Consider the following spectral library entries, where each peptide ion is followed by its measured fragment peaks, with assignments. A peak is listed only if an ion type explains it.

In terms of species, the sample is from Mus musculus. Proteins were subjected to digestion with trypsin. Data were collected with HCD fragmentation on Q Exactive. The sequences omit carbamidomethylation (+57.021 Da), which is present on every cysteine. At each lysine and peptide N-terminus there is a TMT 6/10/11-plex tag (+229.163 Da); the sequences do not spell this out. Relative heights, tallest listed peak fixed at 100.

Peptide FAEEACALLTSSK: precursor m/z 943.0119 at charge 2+
120.081/9 = imm F
230.170/100 = tag ion
349.244/15 = a1+
376.276/30 = y1+
377.239/26 = b1+
420.282/8 = a2+
448.276/18 = b2+
463.308/15 = y2+
549.324/8 = a3+
550.340/20 = y3+
577.319/24 = b3+
651.388/22 = y4+
678.366/7 = a4+
706.361/23 = b4+
764.472/15 = y5+
777.398/10 = b5+
877.556/8 = y6+
909.435/6 = a6+
937.431/14 = b6+
948.594/5 = y7+
1008.466/14 = b7+
1108.625/4 = y8+
1121.550/12 = b8+
1234.639/6 = b9+
Match confidence: almost certain, 99%

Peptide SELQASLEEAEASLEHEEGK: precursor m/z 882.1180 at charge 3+
102.055/13 = imm E
110.072/72 = imm H
173.129/18 = internal-SL-CO
183.077/15 = internal-EA-H2O
201.087/25 = internal-EA
201.124/13 = internal-SL
230.170/72 = tag ion
241.082/15 = internal-EE-H2O
243.134/23 = internal-EL
249.098/32 = internal-EH-H2O
259.093/24 = internal-EE
267.109/37 = internal-EH
317.202/14 = b1+
330.130/13 = internal-EEA
376.276/24 = y1+
414.726/58 = y5++
433.298/100 = y2+
446.245/50 = b2+
544.331/13 = y3-H2O+
559.329/41 = b3+
562.340/91 = y3+
673.371/18 = y4-H2O+
687.388/62 = b4+
691.383/80 = y4+
758.425/49 = b5+
827.446/44 = b6-H2O+
828.443/76 = y5+
845.457/58 = b6+
957.484/22 = y6+
1087.585/23 = b8+
1216.628/15 = b9+
Match confidence: almost certain, 99%

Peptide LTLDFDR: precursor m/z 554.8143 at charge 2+
112.087/9 = imm R-NH3
120.081/23 = imm F
157.109/3 = y1-H2O+
158.093/17 = y1-NH3+
175.119/100 = y1+
230.170/52 = tag ion
235.108/5 = internal-DF-CO
263.103/5 = internal-DF
273.120/9 = y2-NH3+
290.146/3 = y2+
315.260/14 = a1+
330.165/4 = internal-TLD
343.255/19 = b1+
420.188/4 = y3-NH3+
426.291/4 = b2-H2O+
437.215/47 = y3+
444.302/17 = b2+
529.393/3 = a3+
557.386/8 = b3+
672.413/51 = b4+
766.373/5 = y6+
819.482/3 = b5+
934.514/9 = b6+
Match confidence: almost certain, 99%

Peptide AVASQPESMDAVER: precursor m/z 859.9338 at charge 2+
158.093/10 = y1-NH3+
175.119/58 = y1+
199.108/6 = internal-PE-CO
227.103/15 = internal-PE
230.170/92 = tag ion
273.213/43 = a1+
287.135/11 = y2-NH3+
296.124/5 = internal-PES-H2O
301.208/95 = b1+
314.135/10 = internal-PES
372.281/22 = a2+
400.276/63 = b2+
443.318/6 = a3+
471.314/50 = b3+
474.268/100 = y4+
540.334/10 = b4-H2O+
558.344/25 = b4+
560.203/11 = internal-PESMD
658.408/13 = a5+
668.394/14 = b5-H2O+
686.403/55 = b5+
807.366/16 = y7+
912.502/8 = b7+
1033.463/28 = y9+
1245.599/8 = b10+
1248.552/10 = y11+
1319.589/15 = y12+
1418.654/8 = y13+
Match confidence: almost certain, 99%

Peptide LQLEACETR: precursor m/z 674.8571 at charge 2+
102.056/7 = imm E
112.088/6 = imm R-NH3
133.043/5 = imm C(cam)
158.093/17 = y1-NH3+
175.119/40 = y1+
230.171/100 = tag ion
259.141/9 = y2-NH3+
276.167/52 = y2+
315.260/18 = a1+
343.255/23 = b1+
443.319/4 = a2+
471.314/27 = b2+
556.402/5 = a3+
584.398/9 = b3+
636.279/14 = y5+
685.444/6 = a4+
713.440/25 = b4+
784.479/14 = b5+
878.409/5 = y7+
944.508/7 = b6+
988.453/4 = y8-H2O+
989.446/5 = y8-NH3+
1006.463/7 = y8+
1073.549/6 = b7+
Match confidence: almost certain, 99%